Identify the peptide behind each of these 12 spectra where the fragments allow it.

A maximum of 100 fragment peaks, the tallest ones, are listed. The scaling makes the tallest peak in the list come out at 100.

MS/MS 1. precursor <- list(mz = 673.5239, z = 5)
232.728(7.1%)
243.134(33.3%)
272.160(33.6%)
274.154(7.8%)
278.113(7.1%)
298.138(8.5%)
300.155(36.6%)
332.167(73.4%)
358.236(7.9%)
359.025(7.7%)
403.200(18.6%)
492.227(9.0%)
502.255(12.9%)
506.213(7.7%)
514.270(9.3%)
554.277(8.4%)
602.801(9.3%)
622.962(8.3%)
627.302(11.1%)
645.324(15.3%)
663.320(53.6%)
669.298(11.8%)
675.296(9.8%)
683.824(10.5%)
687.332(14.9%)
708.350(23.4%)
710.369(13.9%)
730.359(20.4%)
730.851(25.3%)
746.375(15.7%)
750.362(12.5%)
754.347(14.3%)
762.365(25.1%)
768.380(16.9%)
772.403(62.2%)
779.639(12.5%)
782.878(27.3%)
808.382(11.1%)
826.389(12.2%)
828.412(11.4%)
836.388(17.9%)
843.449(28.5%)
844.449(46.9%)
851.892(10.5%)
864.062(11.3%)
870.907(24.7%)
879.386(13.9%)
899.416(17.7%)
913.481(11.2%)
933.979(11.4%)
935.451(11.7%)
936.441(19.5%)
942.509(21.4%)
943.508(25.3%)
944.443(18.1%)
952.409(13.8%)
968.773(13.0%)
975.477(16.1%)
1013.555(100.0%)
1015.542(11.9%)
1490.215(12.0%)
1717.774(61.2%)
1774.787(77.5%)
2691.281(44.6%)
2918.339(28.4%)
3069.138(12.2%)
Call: no peptide assigned

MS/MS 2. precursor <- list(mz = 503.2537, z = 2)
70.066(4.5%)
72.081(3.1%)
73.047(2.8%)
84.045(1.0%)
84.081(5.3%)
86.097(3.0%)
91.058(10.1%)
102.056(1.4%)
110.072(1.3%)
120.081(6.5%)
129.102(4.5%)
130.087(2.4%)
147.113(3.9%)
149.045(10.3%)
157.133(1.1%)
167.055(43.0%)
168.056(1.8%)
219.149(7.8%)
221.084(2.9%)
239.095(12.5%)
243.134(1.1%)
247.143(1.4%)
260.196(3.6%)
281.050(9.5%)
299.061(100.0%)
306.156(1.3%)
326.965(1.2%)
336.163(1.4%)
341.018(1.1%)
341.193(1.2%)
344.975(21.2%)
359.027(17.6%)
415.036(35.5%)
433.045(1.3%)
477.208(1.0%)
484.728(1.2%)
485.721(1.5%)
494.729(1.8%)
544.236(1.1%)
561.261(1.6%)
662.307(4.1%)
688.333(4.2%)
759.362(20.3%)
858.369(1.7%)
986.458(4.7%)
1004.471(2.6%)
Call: VFPTQND[Carbamidomethyl]K
P(correct): 0.70
Peaks accounted for:
70.07 → imm P
72.08 → imm V
84.05 → imm Q-NH3
84.08 → imm K-NH3
120.08 → imm F
129.10 → y1-H2O+
130.09 → y1-NH3+
147.11 → y1+
219.15 → a2+
247.14 → b2+
544.24 → y4-NH3+
561.26 → y4+
662.31 → y5+
759.36 → y6+

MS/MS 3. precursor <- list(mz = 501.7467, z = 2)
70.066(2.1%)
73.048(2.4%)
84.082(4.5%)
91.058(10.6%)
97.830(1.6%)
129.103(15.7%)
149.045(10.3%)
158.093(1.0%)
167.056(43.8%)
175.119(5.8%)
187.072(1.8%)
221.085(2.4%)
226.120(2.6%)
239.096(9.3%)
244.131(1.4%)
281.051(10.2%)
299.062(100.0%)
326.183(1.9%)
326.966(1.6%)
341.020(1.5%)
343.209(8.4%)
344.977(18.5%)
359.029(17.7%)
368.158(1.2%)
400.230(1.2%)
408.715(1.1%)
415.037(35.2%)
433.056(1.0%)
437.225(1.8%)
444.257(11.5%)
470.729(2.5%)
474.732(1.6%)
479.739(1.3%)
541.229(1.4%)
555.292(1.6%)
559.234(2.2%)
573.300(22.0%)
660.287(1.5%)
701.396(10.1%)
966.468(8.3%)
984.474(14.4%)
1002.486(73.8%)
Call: [Formyl]-TGDKETPAR
P(correct): 0.75
Close rivals: T[Formyl]GDKETPAR [0.15]
Too few site-determining ions to place the modification firmly.
Peaks accounted for for the first candidate:
70.07 → imm P
84.08 → imm K-NH3
158.09 → y1-NH3+
175.12 → y1+
187.07 → b2+
326.18 → y3-NH3+
343.21 → y3+
408.72 → y7++
437.23 → y8++
444.26 → y4+
541.23 → b5-H2O+
555.29 → y5-H2O+
559.23 → b5+
573.30 → y5+
660.29 → b6+
701.40 → y6+
1002.49 → prec+

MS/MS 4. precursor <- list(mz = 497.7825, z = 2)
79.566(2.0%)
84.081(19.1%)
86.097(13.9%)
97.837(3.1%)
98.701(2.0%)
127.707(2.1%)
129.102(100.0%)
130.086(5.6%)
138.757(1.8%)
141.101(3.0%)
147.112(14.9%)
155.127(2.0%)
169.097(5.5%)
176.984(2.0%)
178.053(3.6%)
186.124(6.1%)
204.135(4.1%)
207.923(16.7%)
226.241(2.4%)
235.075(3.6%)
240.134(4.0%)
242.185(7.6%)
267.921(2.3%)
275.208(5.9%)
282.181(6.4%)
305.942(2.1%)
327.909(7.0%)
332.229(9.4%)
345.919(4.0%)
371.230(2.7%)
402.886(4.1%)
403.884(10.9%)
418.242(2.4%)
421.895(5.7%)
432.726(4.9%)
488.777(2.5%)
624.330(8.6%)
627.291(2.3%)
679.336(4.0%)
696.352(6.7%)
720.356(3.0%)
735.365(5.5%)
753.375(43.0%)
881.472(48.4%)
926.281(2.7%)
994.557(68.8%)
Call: LKEYE[Carbamidomethyl]KK
P(correct): 0.70
Peaks accounted for:
84.08 → imm K-NH3
86.10 → imm L/I
129.10 → y1-H2O+
130.09 → y1-NH3+
147.11 → y1+
242.19 → b2+
275.21 → y2+
371.23 → b3+
432.73 → y6-NH3++
488.78 → prec-H2O++
624.33 → y4+
720.36 → b5+
735.37 → y5-H2O+
753.38 → y5+
881.47 → y6+
994.56 → prec+

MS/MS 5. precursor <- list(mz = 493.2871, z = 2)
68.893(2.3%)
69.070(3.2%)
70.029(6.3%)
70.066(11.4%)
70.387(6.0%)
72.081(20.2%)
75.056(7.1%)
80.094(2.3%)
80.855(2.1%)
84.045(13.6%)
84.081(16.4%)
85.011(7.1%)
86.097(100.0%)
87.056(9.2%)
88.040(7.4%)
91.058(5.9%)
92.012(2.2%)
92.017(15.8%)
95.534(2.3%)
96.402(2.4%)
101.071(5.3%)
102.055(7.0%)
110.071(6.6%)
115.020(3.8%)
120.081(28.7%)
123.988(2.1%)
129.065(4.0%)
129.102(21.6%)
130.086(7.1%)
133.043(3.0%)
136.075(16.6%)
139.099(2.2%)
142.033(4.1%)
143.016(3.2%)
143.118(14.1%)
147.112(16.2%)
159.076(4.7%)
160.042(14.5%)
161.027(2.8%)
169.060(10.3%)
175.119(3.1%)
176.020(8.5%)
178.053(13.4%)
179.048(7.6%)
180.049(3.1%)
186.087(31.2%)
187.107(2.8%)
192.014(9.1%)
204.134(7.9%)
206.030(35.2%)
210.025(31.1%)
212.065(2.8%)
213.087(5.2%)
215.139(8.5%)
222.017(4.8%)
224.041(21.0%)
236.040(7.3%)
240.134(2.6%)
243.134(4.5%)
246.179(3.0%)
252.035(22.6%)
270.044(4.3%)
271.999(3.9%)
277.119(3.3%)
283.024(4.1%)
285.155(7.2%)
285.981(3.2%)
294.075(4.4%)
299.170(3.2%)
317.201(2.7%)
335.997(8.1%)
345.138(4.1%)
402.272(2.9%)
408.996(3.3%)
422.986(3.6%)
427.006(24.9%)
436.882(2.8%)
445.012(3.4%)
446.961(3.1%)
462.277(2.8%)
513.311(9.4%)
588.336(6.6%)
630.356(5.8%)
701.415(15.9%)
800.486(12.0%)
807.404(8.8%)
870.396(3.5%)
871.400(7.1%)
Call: GQVLE[Carbamidomethyl]GVVK
P(correct): 0.75
Peaks accounted for:
72.08 → imm V
84.05 → imm Q-NH3
84.08 → imm K-NH3
86.10 → imm L/I
101.07 → imm Q
129.10 → y1-H2O+
130.09 → y1-NH3+
147.11 → y1+
169.06 → b2-NH3+
186.09 → b2+
246.18 → y2+
285.16 → b3+
402.27 → y4+
588.34 → y5+
701.42 → y6+
800.49 → y7+

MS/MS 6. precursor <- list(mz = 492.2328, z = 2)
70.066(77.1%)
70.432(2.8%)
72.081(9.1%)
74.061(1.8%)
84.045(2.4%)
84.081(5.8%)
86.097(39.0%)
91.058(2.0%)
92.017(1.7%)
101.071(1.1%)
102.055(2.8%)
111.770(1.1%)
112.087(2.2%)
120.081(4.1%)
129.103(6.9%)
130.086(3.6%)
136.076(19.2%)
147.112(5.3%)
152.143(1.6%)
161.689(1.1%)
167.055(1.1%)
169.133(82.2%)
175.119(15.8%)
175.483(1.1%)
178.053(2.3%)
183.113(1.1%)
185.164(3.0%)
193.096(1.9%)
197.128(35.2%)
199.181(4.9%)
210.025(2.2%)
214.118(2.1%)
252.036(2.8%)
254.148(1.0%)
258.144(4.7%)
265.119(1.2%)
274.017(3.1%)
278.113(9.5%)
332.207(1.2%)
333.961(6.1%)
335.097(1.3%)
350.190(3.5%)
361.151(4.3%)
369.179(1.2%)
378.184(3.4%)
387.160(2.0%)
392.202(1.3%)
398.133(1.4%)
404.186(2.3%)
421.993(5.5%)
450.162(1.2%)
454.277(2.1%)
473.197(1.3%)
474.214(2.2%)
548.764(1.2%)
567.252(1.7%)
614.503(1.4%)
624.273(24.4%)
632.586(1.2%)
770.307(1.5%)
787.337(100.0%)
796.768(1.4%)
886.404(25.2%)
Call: PVYGYNDR
P(correct): 0.99
PTMs: none; Molecular formula: C44H62N12O14; Matched intensity: 72%
Peaks accounted for:
70.07 → imm P
72.08 → imm V
112.09 → imm R-NH3
136.08 → imm Y
169.13 → a2+
175.12 → y1+
197.13 → b2+
278.11 → YN internal
387.16 → y3-NH3+
404.19 → y3+
450.16 → GYND internal
567.25 → y4+
624.27 → y5+
770.31 → y6-NH3+
787.34 → y6+
886.40 → y7+

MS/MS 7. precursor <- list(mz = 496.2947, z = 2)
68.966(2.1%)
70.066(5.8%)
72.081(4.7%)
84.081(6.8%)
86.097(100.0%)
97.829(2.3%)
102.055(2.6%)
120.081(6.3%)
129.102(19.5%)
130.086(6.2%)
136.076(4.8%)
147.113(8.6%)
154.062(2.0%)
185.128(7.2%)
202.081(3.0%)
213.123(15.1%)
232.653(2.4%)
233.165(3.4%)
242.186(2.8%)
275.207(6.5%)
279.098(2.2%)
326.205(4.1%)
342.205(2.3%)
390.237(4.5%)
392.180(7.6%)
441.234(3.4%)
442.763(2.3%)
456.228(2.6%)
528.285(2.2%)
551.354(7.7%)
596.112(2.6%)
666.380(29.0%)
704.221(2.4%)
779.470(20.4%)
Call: [Formyl]-ALLDYLKK
P(correct): 0.80
Peaks accounted for:
84.08 → imm K-NH3
86.10 → imm L/I
129.10 → y1-H2O+
130.09 → y1-NH3+
136.08 → imm Y
147.11 → y1+
185.13 → a2+
213.12 → b2+
242.19 → LK internal
275.21 → y2+
279.10 → DY internal
326.21 → b3+
390.24 → y6++
392.18 → LDY internal
441.23 → b4+
551.35 → y4+
666.38 → y5+
779.47 → y6+

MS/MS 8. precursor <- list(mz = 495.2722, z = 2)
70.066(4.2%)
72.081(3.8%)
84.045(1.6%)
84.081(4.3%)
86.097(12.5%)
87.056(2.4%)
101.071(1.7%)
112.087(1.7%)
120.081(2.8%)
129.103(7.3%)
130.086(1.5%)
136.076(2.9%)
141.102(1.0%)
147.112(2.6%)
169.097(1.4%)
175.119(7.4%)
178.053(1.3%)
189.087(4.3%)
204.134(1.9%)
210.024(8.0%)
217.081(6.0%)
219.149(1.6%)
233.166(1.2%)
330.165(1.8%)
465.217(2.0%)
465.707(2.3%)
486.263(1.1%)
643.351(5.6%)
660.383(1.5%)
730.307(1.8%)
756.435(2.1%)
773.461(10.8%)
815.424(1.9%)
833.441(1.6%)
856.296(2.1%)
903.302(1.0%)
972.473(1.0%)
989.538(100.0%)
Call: SEITDLRR
P(correct): 0.35
Close rivals: SEISELRR [0.05]
The evidence is split between these peptides.
Peaks accounted for for the first candidate:
84.05 → imm E-H2O
86.10 → imm L/I
112.09 → imm R-NH3
175.12 → y1+
189.09 → a2+
217.08 → b2+
330.17 → b3+
486.26 → prec-H2O++
643.35 → y5-NH3+
660.38 → y5+
756.44 → y6-NH3+
773.46 → y6+
815.42 → b7+
989.54 → prec+

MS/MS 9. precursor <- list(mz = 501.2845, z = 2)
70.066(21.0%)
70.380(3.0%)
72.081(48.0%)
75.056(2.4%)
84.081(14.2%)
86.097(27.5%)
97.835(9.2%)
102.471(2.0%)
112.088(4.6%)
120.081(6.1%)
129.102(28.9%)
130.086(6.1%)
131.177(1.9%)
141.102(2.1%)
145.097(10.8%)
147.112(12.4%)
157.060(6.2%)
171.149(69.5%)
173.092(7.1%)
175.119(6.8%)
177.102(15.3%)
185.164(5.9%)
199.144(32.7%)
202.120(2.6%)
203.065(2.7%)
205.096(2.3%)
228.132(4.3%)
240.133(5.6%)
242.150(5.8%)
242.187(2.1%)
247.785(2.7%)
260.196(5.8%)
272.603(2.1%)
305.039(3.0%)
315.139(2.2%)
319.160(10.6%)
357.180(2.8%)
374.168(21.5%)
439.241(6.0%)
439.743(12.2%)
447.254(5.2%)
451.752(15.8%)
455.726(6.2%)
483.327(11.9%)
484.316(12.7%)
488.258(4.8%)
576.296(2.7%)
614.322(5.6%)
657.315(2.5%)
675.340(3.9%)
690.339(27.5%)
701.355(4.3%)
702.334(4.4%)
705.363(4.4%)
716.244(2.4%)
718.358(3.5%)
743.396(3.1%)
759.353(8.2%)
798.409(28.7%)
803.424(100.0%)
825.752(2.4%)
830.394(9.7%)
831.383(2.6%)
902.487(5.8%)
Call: VVLNEKD[Carbamidomethyl]K
P(correct): 0.75
Peaks accounted for:
72.08 → imm V
84.08 → imm K-NH3
86.10 → imm L/I
129.10 → y1-H2O+
130.09 → y1-NH3+
147.11 → y1+
171.15 → a2+
199.14 → b2+
228.13 → LN internal
319.16 → y2+
447.25 → y3+
451.75 → y7++
576.30 → y4+
690.34 → y5+
803.42 → y6+
902.49 → y7+

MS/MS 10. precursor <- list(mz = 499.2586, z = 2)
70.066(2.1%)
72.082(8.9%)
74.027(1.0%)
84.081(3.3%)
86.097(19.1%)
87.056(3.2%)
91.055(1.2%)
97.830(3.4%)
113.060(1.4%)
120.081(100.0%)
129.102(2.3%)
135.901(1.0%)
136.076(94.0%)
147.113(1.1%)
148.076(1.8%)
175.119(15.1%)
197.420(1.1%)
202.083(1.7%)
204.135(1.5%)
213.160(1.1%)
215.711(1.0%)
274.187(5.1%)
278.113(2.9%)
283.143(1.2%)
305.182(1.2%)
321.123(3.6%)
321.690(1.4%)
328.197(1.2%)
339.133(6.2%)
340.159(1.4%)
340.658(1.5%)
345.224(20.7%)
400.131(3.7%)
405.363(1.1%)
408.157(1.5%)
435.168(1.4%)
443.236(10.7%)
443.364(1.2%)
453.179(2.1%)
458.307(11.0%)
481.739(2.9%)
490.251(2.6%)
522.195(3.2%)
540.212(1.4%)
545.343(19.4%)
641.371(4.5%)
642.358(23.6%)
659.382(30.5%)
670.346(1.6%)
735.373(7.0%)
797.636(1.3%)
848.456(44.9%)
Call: [Formyl]-FYNSLAVR
P(correct): 0.85
PTMs: formylation on the N-terminus; Molecular formula: C46H68N12O13; Matched intensity: 79%
Peaks accounted for:
72.08 → imm V
86.10 → imm L/I
87.06 → imm N
120.08 → imm F
136.08 → imm Y
148.08 → a1+
175.12 → y1+
202.08 → NS internal
274.19 → y2+
278.11 → YN internal
321.12 → b2-H2O+
328.20 → y3-NH3+
339.13 → b2+
345.22 → y3+
435.17 → b3-H2O+
453.18 → b3+
458.31 → y4+
490.25 → prec-H2O++
522.20 → b4-H2O+
540.21 → b4+
545.34 → y5+
641.37 → y6-H2O+
642.36 → y6-NH3+
659.38 → y6+

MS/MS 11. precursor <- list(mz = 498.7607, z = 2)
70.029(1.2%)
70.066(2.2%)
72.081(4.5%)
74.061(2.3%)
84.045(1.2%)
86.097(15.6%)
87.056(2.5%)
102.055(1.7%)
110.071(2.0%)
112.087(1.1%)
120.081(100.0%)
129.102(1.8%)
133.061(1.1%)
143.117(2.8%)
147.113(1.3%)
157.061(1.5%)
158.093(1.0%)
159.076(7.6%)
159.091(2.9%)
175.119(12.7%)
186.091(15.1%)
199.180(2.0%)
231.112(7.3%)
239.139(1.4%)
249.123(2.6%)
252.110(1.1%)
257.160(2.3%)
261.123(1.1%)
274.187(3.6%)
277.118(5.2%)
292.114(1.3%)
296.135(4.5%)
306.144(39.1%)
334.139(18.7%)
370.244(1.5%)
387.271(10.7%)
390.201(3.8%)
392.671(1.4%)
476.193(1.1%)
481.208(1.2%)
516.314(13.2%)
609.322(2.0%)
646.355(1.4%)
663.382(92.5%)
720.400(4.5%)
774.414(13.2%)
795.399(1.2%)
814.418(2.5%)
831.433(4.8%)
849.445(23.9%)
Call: FE[Carbamidomethyl]FELVR
P(correct): 0.75
Peaks accounted for:
72.08 → imm V
84.05 → imm E-H2O
86.10 → imm L/I
102.06 → imm E
112.09 → imm R-NH3
120.08 → imm F
158.09 → y1-NH3+
175.12 → y1+
249.12 → FE-CO internal
257.16 → y2-NH3+
274.19 → y2+
277.12 → FE internal
306.14 → a2+
334.14 → b2+
370.24 → y3-NH3+
387.27 → y3+
390.20 → FEL internal
481.21 → b3+
516.31 → y4+
646.36 → y5-NH3+
663.38 → y5+
831.43 → y6-H2O+
849.45 → y6+

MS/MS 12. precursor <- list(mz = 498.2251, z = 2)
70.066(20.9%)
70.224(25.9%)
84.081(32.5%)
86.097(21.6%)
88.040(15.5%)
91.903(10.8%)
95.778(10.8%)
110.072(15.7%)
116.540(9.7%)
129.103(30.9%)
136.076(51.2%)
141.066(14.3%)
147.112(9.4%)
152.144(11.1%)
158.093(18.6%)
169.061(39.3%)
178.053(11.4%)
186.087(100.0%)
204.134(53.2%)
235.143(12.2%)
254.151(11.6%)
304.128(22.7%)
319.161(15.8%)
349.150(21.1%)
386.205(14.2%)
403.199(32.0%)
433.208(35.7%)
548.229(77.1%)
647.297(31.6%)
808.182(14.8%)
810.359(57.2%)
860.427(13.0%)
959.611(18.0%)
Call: ANYVDNN[Deamidated]GK
P(correct): 0.99
PTMs: deamidation on N7; Molecular formula: C41H62N12O17; Matched intensity: 67%
Peaks accounted for:
84.08 → imm K-NH3
88.04 → imm D
129.10 → y1-H2O+
136.08 → imm Y
147.11 → y1+
158.09 → a2+
169.06 → b2-NH3+
186.09 → b2+
204.13 → y2+
319.16 → y3+
349.15 → b3+
433.21 → y4+
548.23 → y5+
647.30 → y6+
810.36 → y7+

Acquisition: Source organism: Flavobacterium johnsoniae. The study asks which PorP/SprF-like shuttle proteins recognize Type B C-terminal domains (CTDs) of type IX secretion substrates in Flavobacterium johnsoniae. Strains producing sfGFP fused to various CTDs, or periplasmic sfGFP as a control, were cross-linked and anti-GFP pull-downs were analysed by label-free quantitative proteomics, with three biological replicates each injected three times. The proteins had been digested by trypsin. For these measurements the instrument was Q Exactive Plus. Fragment m/z values are singly charged equivalents where a charge could be assigned, and as recorded otherwise.